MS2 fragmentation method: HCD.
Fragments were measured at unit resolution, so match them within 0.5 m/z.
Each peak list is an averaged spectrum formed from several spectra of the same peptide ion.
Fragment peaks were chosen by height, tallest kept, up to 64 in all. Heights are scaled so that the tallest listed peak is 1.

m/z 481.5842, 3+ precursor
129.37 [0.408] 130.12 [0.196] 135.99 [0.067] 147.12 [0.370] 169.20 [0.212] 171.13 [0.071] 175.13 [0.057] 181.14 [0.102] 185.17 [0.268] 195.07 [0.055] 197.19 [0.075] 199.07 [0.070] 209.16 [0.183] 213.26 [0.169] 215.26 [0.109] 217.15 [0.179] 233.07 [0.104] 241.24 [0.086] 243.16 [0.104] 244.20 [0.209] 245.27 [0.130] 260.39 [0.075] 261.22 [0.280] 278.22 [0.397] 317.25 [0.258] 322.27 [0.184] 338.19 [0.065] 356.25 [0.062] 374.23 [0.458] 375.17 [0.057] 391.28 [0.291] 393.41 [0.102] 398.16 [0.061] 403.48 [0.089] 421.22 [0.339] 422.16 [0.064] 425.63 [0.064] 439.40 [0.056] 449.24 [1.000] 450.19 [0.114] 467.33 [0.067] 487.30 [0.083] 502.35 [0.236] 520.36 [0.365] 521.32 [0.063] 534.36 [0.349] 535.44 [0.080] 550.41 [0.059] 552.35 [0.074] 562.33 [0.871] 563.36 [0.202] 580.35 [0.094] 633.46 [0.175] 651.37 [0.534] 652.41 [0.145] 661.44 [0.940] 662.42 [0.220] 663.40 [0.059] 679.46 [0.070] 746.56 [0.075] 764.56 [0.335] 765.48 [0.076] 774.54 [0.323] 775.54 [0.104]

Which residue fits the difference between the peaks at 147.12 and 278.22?
With a residue mass of 131.04, methionine (M) matches the gap of 131.10.

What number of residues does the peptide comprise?
Its length is 12 residues.

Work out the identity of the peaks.
- b4-H2O, 449.24
- b5-H2O, 562.33
- y5, 651.37
- y2, 278.22
- y1, 147.12
- y4, 520.36
- y6, 764.56
- y3, 391.28
- y4-H2O, 502.35
- b5-H2O iso1, 563.36
- y1-NH3 or b2++, 130.12
- y5 iso1, 652.41
- b4-H2O iso1, 450.19
- b5, 580.35
- y6 iso1, 765.48
- a5, 552.35
- b6, 679.46
- b4, 467.33
- y4 iso1, 521.32

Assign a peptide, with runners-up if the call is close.
EEAHLVLMELMK (confident, 99%)